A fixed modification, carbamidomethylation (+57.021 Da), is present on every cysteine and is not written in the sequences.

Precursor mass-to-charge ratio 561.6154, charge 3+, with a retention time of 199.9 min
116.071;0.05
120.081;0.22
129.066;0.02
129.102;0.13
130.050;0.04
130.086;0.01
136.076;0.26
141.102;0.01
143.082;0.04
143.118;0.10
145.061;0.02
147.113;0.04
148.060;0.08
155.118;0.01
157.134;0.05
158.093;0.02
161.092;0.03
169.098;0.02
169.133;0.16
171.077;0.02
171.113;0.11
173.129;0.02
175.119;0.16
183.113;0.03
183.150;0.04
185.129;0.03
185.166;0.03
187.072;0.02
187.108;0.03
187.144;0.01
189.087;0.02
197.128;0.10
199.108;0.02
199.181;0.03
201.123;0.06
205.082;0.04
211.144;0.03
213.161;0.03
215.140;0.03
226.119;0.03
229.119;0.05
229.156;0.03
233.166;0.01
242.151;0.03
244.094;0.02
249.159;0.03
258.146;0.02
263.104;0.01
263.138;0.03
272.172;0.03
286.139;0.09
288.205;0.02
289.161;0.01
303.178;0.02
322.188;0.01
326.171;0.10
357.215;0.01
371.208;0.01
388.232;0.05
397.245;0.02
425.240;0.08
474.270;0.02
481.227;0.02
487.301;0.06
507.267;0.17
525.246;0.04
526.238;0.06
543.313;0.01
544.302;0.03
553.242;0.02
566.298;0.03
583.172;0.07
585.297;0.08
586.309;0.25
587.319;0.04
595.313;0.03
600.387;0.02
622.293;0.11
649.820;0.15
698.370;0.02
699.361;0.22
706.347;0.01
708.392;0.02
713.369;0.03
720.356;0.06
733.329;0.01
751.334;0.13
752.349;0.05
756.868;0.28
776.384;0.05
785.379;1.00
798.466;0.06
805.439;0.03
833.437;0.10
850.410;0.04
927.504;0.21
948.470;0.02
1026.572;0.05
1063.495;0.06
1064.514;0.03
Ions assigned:
m/z 175.12: y1
m/z 303.18: y2
m/z 507.27: y4
m/z 622.29: y5
m/z 751.33: y6
m/z 850.41: y7
m/z 649.82: y11++
m/z 699.36: y12++
m/z 756.87: y13++
m/z 785.38: y14++
m/z 171.11: b2
m/z 286.14: b3
m/z 720.36: b7
m/z 833.44: b8
m/z 158.09: y1-NH3
m/z 733.33: y6-H2O
m/z 143.12: a2
m/z 258.15: a3
m/z 805.44: a8
m/z 157.13: AL-CO internal
m/z 185.13: AL internal
m/z 185.17: LV-CO internal
m/z 201.12: VE-CO internal
m/z 213.16: LV internal
m/z 229.12: VE internal
m/z 120.08: imm. F
Proposed sequence: IGDVEALLVEDGFQR and a sodium ion in place of a proton (+21.982 Da), position not fixed by the fragments [fairly high]

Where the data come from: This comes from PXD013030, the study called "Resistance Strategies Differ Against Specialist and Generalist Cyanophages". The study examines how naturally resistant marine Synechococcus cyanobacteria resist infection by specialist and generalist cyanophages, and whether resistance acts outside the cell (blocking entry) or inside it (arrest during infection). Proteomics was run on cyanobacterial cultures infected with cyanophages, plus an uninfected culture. Proteins extracted in 2% SDC with sonication, reduced, alkylated and digested twice with trypsin, desalted on C18 tips; label-free reverse-phase nanoLC (180 min gradient) on a Q Exactive Plus, positive mode, top-10 HCD. Conditions of this sample: organism: Synechococcus; treatment: cyanophage infection. The proteins had been digested by trypsin. The experiment used HCD for fragmentation.